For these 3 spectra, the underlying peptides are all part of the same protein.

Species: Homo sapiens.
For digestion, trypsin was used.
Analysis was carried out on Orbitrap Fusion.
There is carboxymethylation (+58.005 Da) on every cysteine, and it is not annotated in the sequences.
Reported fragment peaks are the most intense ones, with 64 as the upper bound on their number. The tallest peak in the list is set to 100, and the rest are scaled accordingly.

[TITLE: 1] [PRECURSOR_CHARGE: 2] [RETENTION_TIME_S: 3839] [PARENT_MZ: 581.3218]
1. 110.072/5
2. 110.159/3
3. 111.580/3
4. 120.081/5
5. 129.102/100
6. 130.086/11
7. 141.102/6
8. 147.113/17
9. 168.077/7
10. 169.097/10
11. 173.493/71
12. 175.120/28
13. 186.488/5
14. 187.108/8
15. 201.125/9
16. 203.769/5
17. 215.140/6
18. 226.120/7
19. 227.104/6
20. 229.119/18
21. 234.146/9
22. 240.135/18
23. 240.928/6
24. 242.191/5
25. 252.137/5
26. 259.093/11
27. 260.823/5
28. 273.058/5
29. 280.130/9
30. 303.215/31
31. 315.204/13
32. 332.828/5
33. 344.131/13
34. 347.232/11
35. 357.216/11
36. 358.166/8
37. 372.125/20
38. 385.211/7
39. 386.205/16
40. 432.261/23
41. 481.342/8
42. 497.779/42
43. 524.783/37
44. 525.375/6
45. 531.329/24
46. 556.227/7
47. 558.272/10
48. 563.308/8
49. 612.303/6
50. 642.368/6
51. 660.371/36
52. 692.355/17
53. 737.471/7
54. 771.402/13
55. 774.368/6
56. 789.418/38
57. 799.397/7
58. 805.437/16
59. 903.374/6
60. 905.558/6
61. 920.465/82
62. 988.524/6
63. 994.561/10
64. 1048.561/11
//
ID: IKDLESELSK (0.99)
Annotation: {"129.102": "y1-18", "130.086": "y1-17", "147.113": "y1", "234.146": "y2", "242.191": "b2", "347.232": "y3", "357.216": "b3", "358.166": "int DLE", "524.783": "y9^2", "563.308": "y5", "692.355": "y6", "805.437": "y7", "920.465": "y8", "1048.561": "y9"}

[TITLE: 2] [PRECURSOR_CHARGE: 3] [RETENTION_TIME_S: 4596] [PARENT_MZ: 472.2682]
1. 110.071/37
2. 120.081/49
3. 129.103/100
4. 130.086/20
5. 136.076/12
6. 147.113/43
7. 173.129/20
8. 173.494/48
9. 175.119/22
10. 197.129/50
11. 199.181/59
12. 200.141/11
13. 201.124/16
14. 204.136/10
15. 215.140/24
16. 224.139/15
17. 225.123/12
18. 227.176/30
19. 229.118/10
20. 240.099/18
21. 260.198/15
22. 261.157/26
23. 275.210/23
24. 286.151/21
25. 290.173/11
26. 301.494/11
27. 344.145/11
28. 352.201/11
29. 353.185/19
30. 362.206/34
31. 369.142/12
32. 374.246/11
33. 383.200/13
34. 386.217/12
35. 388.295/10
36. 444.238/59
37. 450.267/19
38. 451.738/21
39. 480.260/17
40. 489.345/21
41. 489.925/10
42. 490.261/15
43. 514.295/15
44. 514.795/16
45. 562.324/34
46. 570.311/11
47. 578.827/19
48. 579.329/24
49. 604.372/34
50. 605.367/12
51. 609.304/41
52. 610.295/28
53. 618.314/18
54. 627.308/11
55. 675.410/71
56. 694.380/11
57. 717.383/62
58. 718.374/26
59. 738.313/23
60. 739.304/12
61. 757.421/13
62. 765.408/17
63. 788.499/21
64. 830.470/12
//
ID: QLQQELADTLKK (0.99)
Annotation: {"129.103": "y1-18", "130.086": "y1-17", "147.113": "y1", "224.139": "b2-18", "225.123": "b2-17", "275.210": "y2", "352.201": "b3-18", "353.185": "b3-17", "388.295": "y3", "450.267": "y8-18^2", "480.260": "b4-18", "489.345": "y4", "514.295": "y9-18^2", "514.795": "y9-17^2", "578.827": "y10-17^2", "579.329": "y10-17^2 isotope", "604.372": "y5", "609.304": "b5-18", "610.295": "b5-17", "627.308": "b5", "675.410": "y6", "788.499": "y7"}

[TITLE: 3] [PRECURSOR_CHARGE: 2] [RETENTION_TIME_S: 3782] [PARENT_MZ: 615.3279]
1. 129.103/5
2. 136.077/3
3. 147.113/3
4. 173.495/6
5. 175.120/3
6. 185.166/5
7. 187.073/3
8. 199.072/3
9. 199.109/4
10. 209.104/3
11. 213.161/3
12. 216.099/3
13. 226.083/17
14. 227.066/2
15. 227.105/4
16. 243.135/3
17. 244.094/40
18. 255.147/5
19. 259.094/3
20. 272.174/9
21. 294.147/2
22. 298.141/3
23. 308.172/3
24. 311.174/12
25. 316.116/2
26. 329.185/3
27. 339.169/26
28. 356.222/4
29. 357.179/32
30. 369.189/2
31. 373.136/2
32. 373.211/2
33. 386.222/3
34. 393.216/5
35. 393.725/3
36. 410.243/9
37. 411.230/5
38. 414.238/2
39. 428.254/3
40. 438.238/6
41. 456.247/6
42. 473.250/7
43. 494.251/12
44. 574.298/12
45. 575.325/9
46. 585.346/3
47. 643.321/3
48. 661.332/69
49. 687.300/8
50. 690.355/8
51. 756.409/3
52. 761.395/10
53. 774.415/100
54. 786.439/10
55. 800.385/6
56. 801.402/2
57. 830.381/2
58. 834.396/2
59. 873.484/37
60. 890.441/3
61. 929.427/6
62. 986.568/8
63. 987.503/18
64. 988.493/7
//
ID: ENLVISTSNPR (0.99)
Annotation: {"175.120": "y1", "185.166": "int LV-28", "213.161": "int LV", "216.099": "a2", "226.083": "b2-18", "227.066": "b2-17", "244.094": "b2", "255.147": "y2-17", "272.174": "y2", "329.185": "a3", "339.169": "b3-18", "357.179": "b3", "369.189": "y3-17", "386.222": "y3", "428.254": "a4", "438.238": "b4-18", "456.247": "b4", "473.250": "y4", "574.298": "y5", "643.321": "y6-18", "661.332": "y6", "756.409": "y7-18", "774.415": "y7", "873.484": "y8", "986.568": "y9"}

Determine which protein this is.
Ankyrin repeat domain-containing protein 26 (ANKRD26, Q9UPS8).